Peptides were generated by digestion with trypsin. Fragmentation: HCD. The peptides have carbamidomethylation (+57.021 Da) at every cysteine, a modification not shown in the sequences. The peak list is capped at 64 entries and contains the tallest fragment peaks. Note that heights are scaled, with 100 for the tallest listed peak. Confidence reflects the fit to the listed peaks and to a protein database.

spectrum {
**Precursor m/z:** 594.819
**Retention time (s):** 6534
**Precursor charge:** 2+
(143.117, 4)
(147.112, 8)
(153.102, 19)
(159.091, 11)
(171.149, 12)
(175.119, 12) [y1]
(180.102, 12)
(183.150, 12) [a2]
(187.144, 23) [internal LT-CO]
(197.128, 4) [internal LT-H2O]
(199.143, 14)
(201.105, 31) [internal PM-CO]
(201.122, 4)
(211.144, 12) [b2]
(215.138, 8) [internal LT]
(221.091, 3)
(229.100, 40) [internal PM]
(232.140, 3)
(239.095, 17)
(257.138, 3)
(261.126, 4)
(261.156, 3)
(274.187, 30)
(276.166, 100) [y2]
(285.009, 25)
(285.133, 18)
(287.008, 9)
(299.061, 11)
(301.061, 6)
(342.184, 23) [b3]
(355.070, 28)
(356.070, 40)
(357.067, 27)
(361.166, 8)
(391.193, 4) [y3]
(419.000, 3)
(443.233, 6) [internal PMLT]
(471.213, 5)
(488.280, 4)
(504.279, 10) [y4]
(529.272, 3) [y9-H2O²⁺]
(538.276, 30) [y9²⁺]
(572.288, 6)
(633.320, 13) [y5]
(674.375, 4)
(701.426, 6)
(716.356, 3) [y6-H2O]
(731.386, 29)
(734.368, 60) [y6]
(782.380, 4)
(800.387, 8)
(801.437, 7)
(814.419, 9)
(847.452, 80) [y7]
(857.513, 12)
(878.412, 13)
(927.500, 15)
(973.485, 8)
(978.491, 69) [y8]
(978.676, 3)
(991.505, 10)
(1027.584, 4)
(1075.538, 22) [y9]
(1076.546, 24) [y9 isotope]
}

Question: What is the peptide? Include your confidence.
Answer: IPMLTELDTR (very high, 99%)

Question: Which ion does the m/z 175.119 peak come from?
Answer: m/z 175.119 corresponds to y1, i.e. the last residue (R), charge 1+.

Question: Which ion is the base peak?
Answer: m/z 276.166 = y2; the last 2 residues (TR), charge 1+.

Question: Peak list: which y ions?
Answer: y1, y2, y3, y4, y5, y6, y7, y8 and y9.